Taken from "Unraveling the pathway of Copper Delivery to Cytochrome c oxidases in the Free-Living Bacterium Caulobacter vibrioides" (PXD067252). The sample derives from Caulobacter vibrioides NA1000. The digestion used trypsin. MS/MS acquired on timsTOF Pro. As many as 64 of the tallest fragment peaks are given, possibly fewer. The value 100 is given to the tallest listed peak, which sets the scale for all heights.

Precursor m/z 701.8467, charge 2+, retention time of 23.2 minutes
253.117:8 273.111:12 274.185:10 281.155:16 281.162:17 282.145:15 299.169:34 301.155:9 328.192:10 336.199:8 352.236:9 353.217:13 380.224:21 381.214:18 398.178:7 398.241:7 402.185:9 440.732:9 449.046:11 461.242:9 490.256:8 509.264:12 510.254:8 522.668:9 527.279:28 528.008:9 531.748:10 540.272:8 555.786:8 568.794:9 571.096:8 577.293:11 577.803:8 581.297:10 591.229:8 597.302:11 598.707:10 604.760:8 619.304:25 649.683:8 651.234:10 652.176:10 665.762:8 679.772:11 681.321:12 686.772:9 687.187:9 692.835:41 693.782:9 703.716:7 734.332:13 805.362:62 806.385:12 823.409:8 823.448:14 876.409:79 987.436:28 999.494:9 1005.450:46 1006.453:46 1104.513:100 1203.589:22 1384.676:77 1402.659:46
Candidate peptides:
* QAVVEAADEDTVR (prob. 0.99)
Modified residues: none
Intensity explained: 56%
Bond coverage: 9 of 12
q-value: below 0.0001
Species: Caulobacter vibrioides
Measured neutral mass: 1401.679 Da
Order not fixed by the main ion series: Q1-A2, D10-T11, V12-R13
Peak assignments: 274.185 y2, 281.162 b3-H2O, 282.145 b3-NH3, 299.169 b3, 380.224 b4-H2O, 381.214 b4-NH3, 398.241 b4, 490.256 y4, 509.264 b5-H2O, 510.254 b5-NH3, 527.279 b5, 581.297 b6-NH3, 619.304 y5, 692.835 precursor-H2O^2, 734.332 y6, 805.362 y7, 876.409 y8, 987.436 y9-H2O, 1005.450 y9, 1006.453 y9 13C, 1104.513 y10, 1203.589 y11